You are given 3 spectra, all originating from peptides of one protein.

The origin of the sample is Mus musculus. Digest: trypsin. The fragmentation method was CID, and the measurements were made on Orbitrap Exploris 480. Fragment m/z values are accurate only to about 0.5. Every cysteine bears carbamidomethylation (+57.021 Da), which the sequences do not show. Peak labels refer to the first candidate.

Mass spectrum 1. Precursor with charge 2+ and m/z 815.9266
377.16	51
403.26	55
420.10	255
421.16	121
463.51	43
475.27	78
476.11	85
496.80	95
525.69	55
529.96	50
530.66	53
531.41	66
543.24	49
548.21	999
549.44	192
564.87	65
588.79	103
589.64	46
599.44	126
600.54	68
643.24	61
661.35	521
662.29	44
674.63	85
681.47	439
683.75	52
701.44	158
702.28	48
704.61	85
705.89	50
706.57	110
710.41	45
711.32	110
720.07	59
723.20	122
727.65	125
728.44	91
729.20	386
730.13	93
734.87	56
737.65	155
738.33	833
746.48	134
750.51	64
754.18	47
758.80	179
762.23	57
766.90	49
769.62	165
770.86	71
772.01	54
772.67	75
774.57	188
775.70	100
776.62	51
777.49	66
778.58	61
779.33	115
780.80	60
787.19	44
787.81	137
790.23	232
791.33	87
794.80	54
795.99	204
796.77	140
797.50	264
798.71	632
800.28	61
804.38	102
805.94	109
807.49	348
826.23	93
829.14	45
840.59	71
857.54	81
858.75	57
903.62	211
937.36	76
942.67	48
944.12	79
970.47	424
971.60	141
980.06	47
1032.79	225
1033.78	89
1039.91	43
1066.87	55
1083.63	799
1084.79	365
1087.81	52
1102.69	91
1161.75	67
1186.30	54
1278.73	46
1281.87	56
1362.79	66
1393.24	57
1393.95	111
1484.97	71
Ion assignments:
403.26 y3-17
420.10 y3
548.21 y4
599.44 b5
661.35 y5
662.29 y5 13C
681.47 y11^2
710.41 b6-18
711.32 b6-17
738.33 y12^2
774.57 y6
775.70 y6 13C
857.54 b7
903.62 y7
970.47 b8
971.60 b8 13C
1032.79 y8
1033.78 y8 13C
1083.63 b9
1084.79 b9 13C
First choice: [+43.0058]-LINSQEELIQCLK (strong, 90%)

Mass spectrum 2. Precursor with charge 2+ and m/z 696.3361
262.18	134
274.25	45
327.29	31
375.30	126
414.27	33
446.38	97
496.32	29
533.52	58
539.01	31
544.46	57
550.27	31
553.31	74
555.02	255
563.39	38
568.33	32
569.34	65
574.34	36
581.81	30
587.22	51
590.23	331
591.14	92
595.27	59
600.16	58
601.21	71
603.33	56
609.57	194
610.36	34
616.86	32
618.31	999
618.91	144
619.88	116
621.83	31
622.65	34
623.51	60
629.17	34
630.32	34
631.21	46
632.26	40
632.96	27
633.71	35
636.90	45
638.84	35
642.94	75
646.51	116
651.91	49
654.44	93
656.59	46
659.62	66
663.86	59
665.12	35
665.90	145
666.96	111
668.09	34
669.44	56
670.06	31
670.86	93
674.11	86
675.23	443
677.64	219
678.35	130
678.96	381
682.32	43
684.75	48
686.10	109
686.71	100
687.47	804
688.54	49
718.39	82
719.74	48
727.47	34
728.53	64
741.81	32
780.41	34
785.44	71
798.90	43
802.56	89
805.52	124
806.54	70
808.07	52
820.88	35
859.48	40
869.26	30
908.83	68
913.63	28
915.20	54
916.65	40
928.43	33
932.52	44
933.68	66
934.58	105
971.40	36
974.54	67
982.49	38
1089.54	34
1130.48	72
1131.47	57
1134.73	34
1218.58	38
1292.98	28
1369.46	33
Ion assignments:
262.18 y2
327.29 b3-18
375.30 y3
446.38 y4
569.34 b5-18
590.23 y6
591.14 y6 13C
609.57 y12-18^2
618.31 y12^2
687.47 p-18^2
718.39 y7
785.44 b7-17
802.56 b7
805.52 y8
806.54 y8 13C
859.48 b8
928.43 b9-18
First choice: [+43.0058]-LTSNQSQGSALDK (strong, 90%)

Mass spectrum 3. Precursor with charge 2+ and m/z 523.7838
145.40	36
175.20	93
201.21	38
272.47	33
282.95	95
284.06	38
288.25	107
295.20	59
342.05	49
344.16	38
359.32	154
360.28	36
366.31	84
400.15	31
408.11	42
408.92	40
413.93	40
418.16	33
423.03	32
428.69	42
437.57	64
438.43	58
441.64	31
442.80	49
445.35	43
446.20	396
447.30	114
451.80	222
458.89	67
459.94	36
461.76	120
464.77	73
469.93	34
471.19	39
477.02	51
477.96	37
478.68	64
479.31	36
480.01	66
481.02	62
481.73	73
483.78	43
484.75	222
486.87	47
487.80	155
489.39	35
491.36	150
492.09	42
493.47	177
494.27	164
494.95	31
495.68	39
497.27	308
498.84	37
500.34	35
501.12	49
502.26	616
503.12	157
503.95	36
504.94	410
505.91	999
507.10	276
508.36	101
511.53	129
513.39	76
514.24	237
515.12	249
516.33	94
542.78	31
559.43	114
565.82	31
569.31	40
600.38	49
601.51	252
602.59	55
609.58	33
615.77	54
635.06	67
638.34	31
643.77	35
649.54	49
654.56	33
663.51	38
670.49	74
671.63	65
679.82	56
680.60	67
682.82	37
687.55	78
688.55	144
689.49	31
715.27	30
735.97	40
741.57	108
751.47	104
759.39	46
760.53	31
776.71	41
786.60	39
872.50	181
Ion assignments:
175.20 y1
288.25 y2
359.32 y3
446.20 y4
447.30 y4 13C
451.80 y8^2
471.19 b4-17
515.12 p-18^2
559.43 y5
601.51 b5
602.59 b5 13C
687.55 y6
688.55 b6
689.49 b6 13C
759.39 b7
872.50 b8
First choice: [+43.0058]-TSQQISALR (strong, 90%)

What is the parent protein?
Kinesin-like protein KIF21B (Kif21b, Q9QXL1).